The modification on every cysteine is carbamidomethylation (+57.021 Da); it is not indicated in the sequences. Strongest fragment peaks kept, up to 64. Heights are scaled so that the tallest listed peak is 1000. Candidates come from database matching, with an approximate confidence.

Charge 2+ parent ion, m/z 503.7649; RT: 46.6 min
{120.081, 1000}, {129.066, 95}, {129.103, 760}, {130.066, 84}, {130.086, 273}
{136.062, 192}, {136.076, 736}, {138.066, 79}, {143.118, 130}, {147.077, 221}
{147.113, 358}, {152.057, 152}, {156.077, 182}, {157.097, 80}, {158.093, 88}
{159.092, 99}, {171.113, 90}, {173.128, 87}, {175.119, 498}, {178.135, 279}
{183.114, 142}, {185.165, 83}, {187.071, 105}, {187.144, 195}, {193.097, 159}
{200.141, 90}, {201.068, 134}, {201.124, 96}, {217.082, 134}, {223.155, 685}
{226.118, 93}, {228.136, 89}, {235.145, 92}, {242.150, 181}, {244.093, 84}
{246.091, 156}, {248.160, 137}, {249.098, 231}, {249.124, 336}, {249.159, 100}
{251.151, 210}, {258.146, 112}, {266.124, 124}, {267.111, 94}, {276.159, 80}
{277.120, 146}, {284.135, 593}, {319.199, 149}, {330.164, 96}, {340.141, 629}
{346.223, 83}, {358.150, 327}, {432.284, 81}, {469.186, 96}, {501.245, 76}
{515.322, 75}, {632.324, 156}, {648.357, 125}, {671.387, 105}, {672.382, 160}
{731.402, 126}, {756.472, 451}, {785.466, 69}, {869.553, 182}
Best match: MNISEIATK
Confidence: good
Runners-up: none close
Theoretical neutral mass: 1005.5165 Da
Precursor error: -1.2 ppm
Protein's organism: Proteus mirabilis
Measured neutral mass: 1005.515 Da
Matched peaks: 129.103 [y1-H2O], 130.086 [y1-NH3], 147.113 [y1], 246.091 [b2], 248.160 [y2], 319.199 [y3], 432.284 [y4], 648.357 [y6]

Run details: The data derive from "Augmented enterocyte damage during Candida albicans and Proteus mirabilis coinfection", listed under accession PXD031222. Species in the dataset: Candida albicans and Proteus mirabilis HI4320. Sample conditions: strain: HI4320; medium: KBM cell culture medium; treatment: none (unconditioned medium); time: 5 h. Proteins were subjected to digestion with trypsin. Acquisition was done on Q Exactive HF.